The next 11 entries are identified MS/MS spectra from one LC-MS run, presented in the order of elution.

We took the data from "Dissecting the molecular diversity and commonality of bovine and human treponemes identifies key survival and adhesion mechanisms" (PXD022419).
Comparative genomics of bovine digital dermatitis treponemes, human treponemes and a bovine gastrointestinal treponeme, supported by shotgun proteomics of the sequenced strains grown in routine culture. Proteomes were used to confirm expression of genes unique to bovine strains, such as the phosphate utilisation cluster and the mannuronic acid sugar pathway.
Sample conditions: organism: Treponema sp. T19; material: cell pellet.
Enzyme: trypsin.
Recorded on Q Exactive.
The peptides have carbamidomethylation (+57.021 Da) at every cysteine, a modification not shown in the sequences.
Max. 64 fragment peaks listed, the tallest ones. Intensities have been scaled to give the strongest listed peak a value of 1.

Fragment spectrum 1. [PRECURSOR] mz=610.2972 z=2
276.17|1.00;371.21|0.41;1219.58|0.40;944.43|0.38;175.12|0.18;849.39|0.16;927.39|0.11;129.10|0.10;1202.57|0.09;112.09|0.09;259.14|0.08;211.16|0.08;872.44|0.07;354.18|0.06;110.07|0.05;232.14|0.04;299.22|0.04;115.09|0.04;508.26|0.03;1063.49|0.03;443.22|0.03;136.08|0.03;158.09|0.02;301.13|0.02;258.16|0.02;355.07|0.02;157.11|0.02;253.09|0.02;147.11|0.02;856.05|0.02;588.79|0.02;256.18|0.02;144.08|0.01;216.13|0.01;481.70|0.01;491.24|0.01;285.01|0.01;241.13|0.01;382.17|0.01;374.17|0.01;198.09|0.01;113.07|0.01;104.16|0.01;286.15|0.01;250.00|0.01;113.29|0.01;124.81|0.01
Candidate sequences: {"RVDHYTGDTR": "99%"}
Molecular formula: C50H78N18O18
Precursor error: +4.7 ppm
Matched intensity: 81%
Assignments:
imm(H)	110.07
imm(R-NH3)	112.09
imm(Y)	136.08
y1-H2O	157.11
y1-NH3	158.09
y1	175.12
DH internal	253.09
b2	256.18
y2-H2O	258.16
y2-NH3	259.14
y2	276.17
HY internal	301.13
b3-NH3	354.18
b3	371.21
y3-NH3	374.17
b4-NH3	491.24
b4	508.26
y7	849.39
b8-NH3	927.39
b8	944.43
y9	1063.49
precursor	1219.58

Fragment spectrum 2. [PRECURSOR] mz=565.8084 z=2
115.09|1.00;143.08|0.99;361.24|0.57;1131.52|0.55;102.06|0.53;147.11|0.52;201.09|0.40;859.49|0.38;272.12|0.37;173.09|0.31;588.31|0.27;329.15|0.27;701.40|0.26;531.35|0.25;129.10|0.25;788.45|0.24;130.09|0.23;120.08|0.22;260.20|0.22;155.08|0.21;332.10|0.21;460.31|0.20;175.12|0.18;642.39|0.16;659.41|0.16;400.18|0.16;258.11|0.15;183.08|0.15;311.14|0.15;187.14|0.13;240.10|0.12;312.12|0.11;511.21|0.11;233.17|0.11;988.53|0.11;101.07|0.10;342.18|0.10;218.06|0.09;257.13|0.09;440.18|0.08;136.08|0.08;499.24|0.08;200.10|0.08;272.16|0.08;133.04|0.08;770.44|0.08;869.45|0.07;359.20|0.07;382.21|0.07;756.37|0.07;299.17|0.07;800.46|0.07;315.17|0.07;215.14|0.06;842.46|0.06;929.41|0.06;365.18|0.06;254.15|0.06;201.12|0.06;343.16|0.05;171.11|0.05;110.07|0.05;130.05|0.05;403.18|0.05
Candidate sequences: {"AAEAEQAVTLK": "99%"}
Molecular formula: C48H83N13O18
Precursor error: +3.8 ppm
Matched intensity: 71%
Assignments:
imm(Q)	101.07
imm(E)	102.06
a2	115.09
y1-H2O	129.10
y1-NH3	130.09
b2	143.08
y1	147.11
AV internal	171.11
AE-CO internal	173.09
AE-H2O internal	183.08
TL-CO internal	187.14
QA internal	200.10
AE internal	201.09
VT internal	201.12
TL internal	215.14
EQ-H2O internal	240.10
AVT-H2O internal	254.15
EQ internal	258.11
y2	260.20
b3	272.12
AVT internal	272.16
QAV internal	299.17
AEQ-H2O internal	311.14
AEQ internal	329.15
b4	343.16
y3	361.24
AEQA internal	400.18
y4	460.31
y5	531.35
y6-NH3	642.39
y6	659.41
y7-H2O	770.44
y7	788.45
y8-NH3	842.46
y8	859.49
y9	988.53

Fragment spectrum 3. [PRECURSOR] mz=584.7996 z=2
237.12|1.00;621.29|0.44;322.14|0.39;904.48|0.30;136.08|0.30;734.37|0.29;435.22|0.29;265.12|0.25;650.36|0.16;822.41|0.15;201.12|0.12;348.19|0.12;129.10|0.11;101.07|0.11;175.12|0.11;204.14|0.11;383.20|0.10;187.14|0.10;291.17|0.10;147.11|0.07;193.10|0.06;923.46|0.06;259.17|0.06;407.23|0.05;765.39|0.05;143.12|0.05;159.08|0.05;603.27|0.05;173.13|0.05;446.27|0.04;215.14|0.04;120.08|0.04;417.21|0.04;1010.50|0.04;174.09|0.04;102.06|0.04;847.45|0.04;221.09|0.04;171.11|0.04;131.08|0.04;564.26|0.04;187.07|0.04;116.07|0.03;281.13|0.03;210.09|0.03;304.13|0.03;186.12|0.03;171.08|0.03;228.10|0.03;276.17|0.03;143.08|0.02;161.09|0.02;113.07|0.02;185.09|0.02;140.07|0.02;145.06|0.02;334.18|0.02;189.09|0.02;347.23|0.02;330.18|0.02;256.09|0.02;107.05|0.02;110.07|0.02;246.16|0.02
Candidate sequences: {"TYGLIGESGSGK": "99%"}
Molecular formula: C50H81N13O19
Precursor error: +6.4 ppm
Matched intensity: 72%
Assignments:
imm(E)	102.06
y1-H2O	129.10
imm(Y)	136.08
GL-CO internal	143.12
SG internal	145.06
y1	147.11
GE-CO internal	159.08
GL internal	171.11
y2-H2O	186.12
GE internal	187.07
YG-CO internal	193.10
y2	204.14
YG internal	221.09
a2	237.12
b2	265.12
y3	291.17
b3-H2O	304.13
b3	322.14
y4-H2O	330.18
YGL internal	334.18
y4	348.19
a4	407.23
b4-H2O	417.21
b4	435.22
y6	564.26
y7-H2O	603.27
y7	621.29
b7	734.37
y9	847.45
y10	904.48

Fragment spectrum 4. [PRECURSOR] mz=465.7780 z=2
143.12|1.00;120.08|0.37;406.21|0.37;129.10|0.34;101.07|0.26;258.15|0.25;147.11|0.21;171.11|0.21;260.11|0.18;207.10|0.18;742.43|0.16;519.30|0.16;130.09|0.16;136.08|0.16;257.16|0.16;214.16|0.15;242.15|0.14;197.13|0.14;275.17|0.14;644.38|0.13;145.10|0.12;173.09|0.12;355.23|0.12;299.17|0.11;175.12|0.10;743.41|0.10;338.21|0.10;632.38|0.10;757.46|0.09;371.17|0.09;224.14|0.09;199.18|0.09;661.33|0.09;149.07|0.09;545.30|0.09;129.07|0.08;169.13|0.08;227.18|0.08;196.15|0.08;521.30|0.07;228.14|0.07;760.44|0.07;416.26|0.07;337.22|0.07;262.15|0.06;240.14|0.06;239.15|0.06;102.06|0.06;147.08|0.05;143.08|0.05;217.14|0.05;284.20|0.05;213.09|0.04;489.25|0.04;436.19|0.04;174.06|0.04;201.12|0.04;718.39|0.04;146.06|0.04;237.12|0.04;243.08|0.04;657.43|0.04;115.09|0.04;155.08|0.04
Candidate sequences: {"AVQLIMQK": "99%"}
Molecular formula: C41H75N11O11S
Precursor error: +5.0 ppm
Matched intensity: 44%
Assignments:
y1-H2O	129.10
y1-NH3	130.09
a2	143.12
y1	147.11
b2	171.11
y2-H2O	257.16
y2-NH3	258.15
y2	275.17
b3	299.17
QLI internal	355.23
y3	406.21
y4	519.30
y5	632.38
y6-NH3	743.41
y6	760.44
Further peaks fit a co-eluting peptide: TAIVEGLAR (2+, m/z 465.28): b2 173.09, y1 175.12, y4 416.26, y5 545.30, y6 644.38, y7 757.46

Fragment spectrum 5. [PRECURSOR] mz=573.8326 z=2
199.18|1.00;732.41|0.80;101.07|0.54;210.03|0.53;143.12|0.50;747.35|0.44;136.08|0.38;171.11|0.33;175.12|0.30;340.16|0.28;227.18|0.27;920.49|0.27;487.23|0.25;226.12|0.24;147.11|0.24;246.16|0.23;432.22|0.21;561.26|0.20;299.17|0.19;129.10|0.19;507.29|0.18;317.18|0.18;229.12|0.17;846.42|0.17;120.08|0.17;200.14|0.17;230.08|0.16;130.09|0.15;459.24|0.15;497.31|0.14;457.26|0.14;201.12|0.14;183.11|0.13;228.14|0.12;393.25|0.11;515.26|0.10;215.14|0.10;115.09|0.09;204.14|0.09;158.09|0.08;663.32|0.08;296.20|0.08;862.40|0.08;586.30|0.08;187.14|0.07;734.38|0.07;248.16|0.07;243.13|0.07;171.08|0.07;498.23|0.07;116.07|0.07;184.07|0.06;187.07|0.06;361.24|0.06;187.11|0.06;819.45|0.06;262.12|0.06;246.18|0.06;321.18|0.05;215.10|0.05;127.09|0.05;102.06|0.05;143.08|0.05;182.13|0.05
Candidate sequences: {"LLSTPQNFVK": "99%"}
Molecular formula: C53H87N13O15
Precursor error: +5.4 ppm
Matched intensity: 40%
Assignments:
imm(Q)	101.07
imm(F)	120.08
y1-H2O	129.10
y1-NH3	130.09
y1	147.11
a2	199.18
b2	227.18
y2	246.18
b3-H2O	296.20
PQN internal	340.16
y3	393.25
PQNF internal	487.23
y4	507.29
PQNFV internal	586.30
y6	732.41
y8	920.49

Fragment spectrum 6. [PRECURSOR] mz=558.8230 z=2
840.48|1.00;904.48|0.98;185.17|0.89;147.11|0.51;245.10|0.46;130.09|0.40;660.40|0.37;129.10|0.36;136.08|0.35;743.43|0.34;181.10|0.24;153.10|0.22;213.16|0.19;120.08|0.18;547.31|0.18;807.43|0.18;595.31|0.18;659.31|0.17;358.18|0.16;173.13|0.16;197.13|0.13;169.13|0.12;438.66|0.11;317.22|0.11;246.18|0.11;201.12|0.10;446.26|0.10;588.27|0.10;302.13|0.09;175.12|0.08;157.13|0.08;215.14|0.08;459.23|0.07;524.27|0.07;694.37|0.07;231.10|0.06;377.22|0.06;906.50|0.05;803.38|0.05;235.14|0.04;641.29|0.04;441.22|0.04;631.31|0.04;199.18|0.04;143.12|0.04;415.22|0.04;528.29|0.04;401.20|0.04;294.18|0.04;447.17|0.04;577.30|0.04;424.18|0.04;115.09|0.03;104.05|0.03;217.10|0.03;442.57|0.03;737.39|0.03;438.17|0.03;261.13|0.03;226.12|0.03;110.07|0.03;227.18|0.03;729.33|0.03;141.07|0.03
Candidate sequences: {"VLPM(+15.99)LTEAVK": "99%"}
Molecular formula: C50H89N11O15S
Precursor error: +4.8 ppm
Matched intensity: 72%
Assignments:
imm(M)	104.05
y1-H2O	129.10
y1-NH3	130.09
y1	147.11
a2	185.17
LT-H2O internal	197.13
b2	213.16
LT internal	215.14
PM(+15.99)-CO internal	217.10
TE internal	231.10
PM(+15.99) internal	245.10
y2	246.18
M(+15.99)L internal	261.13
TEA internal	302.13
y3	317.22
LPM(+15.99) internal	358.18
TEAV internal	401.20
LTEA internal	415.22
y4	446.26
PM(+15.99)LT internal	459.23
y5	547.31
PM(+15.99)LTE internal	588.27
PM(+15.99)LTEA internal	659.31
y6	660.40
y7-CH4SO	743.43
y7	807.43
y8-CH4SO	840.48
y8	904.48

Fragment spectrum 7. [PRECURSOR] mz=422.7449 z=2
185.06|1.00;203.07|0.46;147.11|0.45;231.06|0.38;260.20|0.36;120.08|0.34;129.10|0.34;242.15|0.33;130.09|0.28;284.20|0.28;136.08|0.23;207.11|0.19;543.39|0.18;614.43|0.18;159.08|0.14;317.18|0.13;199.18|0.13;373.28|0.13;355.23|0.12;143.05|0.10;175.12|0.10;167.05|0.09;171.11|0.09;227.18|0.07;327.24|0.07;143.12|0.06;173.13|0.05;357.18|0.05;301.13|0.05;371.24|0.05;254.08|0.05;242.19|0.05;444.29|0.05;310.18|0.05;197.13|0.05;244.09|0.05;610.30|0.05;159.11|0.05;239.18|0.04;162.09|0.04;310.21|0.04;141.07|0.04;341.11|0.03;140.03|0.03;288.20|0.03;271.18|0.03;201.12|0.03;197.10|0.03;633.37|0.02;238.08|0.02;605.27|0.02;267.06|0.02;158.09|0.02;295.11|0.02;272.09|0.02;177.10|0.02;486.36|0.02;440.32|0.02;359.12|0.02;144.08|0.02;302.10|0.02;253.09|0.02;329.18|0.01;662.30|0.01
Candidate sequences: {"DDAGLLLK": "99%"}
Molecular formula: C37H65N9O13
Precursor error: +6.0 ppm
Matched intensity: 50%
Assignments:
y1-H2O	129.10
y1-NH3	130.09
y1	147.11
a2	203.07
b2	231.06
AGL internal	242.15
y2-H2O	242.19
DAG internal	244.09
y2	260.20
GLL internal	284.20
b3	302.10
b4-H2O	341.11
AGLL internal	355.23
DAGL internal	357.18
b4	359.12
y3	373.28
y4	486.36
y5	543.39
y6	614.43

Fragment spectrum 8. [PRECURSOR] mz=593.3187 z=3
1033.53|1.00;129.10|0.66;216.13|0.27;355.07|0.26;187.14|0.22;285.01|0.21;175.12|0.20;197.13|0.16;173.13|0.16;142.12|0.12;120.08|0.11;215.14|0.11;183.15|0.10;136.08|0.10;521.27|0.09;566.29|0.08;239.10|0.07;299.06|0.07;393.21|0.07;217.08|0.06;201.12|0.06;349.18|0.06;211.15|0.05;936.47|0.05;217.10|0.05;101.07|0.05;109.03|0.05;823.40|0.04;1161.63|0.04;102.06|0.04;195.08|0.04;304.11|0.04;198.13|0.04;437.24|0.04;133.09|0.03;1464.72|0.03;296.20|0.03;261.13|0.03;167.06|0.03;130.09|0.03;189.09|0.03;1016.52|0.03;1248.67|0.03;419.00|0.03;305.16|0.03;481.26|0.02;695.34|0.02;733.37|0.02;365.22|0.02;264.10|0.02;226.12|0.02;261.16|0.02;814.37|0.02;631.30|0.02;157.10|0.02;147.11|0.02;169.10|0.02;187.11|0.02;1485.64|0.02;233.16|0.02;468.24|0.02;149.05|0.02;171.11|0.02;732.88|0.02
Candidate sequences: {"ITVSESKPLQEYIDR": "99%"}
Molecular formula: C78H128N20O27
Precursor error: +4.8 ppm
Matched intensity: 42%
Assignments:
imm(Q)	101.07
imm(E)	102.06
imm(Y)	136.08
y1	175.12
a2	187.14
b2-H2O	197.13
b2	215.14
b3-H2O	296.20
SES internal	304.11
y4	566.29
y5	695.34
y12 2+	732.88
y6	823.40
y7	936.47
y8-NH3	1016.52
y8	1033.53
y9	1161.63
y10	1248.67
y12	1464.72

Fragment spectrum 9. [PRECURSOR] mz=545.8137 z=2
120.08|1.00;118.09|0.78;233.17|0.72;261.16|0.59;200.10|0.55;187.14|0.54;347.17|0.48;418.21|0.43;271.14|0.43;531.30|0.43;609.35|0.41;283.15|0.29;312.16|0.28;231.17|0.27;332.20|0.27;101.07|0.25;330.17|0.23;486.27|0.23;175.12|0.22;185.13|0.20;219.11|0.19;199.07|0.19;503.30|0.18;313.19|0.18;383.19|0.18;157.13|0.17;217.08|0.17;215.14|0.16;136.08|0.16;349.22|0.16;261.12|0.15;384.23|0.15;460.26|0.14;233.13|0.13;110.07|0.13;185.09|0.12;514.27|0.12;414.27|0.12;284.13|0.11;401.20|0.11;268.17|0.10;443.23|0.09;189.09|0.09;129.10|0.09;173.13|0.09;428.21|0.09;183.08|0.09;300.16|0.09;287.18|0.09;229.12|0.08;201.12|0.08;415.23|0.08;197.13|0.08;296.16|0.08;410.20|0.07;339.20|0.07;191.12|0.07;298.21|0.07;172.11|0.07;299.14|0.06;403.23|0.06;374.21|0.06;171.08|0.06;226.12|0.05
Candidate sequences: {"IFAQALDTLV": "99%"}
Molecular formula: C51H83N11O15
Precursor error: +5.3 ppm
Matched intensity: 52%
Assignments:
y1	118.09
imm(F)	120.08
y2	231.17
a2	233.17
b2	261.16
AQA internal	271.14
ALD internal	300.16
LDT-H2O internal	312.16
QAL internal	313.19
LDT internal	330.17
b3	332.20
FAQ internal	347.17
AQAL internal	384.23
ALDT internal	401.20
FAQA internal	418.21
b4-NH3	443.23
b4	460.26
a5	503.30
b5-NH3	514.27
b5	531.30

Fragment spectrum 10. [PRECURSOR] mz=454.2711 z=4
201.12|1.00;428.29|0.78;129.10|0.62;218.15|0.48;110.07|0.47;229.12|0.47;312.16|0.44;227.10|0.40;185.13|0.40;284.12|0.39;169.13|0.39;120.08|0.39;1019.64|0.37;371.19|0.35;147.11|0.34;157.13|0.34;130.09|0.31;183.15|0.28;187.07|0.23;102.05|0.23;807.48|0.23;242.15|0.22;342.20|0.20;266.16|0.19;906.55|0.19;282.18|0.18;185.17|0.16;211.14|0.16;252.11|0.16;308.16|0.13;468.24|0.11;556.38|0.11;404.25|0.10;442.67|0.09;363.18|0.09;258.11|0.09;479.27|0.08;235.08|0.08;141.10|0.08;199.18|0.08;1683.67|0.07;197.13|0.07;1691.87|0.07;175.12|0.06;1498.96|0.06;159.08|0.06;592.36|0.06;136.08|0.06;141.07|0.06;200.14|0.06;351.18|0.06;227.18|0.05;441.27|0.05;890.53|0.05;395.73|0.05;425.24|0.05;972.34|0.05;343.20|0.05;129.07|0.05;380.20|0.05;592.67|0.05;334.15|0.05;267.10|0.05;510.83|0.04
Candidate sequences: {"LAGEPVDILVNHKPIAK": "99%"}
Molecular formula: C83H140N22O23
Precursor error: +5.0 ppm
Matched intensity: 86%
Assignments:
imm(E)	102.05
imm(H)	110.07
AG internal	129.07
y1-H2O	129.10
y1-NH3	130.09
y1	147.11
a2	157.13
GE-CO internal	159.08
PV-CO internal	169.13
PI-CO internal	183.15
b2	185.13
GE internal	187.07
PV internal	197.13
IL-CO internal	199.18
y2-H2O	200.14
y2-NH3	201.12
PI internal	211.14
y2	218.15
EP internal	227.10
IL internal	227.18
DI internal	229.12
b3	242.15
NH internal	252.11
AGE internal	258.11
HK internal	266.16
PIA internal	282.18
GEP internal	284.12
PVD internal	312.16
DIL internal	342.20
a4	343.20
VNH internal	351.18
b4	371.19
NHK internal	380.20
y7-NH3 2+	395.73
y7 2+	404.25
PVDI internal	425.24
y4	428.29
VDIL internal	441.27
b5	468.24
VNHK internal	479.27
y5	556.38
y7	807.48
y8	906.55
y9	1019.64

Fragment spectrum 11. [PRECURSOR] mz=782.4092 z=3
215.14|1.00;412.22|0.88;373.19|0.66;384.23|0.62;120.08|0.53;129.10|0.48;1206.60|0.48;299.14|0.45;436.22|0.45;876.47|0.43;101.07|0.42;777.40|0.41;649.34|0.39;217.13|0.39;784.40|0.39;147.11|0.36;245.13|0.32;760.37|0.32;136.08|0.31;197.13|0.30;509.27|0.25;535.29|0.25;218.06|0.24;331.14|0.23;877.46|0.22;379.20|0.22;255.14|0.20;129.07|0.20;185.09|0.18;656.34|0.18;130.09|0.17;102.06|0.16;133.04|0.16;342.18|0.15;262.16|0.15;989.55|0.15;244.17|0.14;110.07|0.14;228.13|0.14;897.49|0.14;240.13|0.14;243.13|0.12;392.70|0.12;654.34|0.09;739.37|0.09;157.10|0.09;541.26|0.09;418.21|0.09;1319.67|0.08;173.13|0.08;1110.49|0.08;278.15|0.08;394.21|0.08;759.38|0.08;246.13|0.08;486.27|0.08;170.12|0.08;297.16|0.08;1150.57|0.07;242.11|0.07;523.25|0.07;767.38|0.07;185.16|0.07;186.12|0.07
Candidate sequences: {"EIPSGGLPFQIGCIVQNVGTMK": "99%"}
Molecular formula: C103H169N27O31S2
Precursor error: +5.9 ppm
Matched intensity: 65%
Assignments:
imm(Q)	101.07
a1	102.06
imm(F)	120.08
y1-H2O	129.10
y1-NH3	130.09
imm(C(cam))	133.04
y1	147.11
a2	215.14
GGL internal	228.13
PSG internal	242.11
b2	243.13
y2	278.15
PSGG internal	299.14
IGC internal	331.14
VQN internal	342.18
PFQ internal	373.19
y3	379.20
PSGGL internal	412.22
y4-H2O	418.21
y4	436.22
y9-H2O 2+	486.27
PSGGLP internal	509.27
b6-H2O	523.25
y5	535.29
b6	541.26
y6	649.34
b7	654.34
y7-H2O	759.38
y7-NH3	760.37
y7	777.40
y8	876.47
y9	989.55
y11	1206.60
y12	1319.67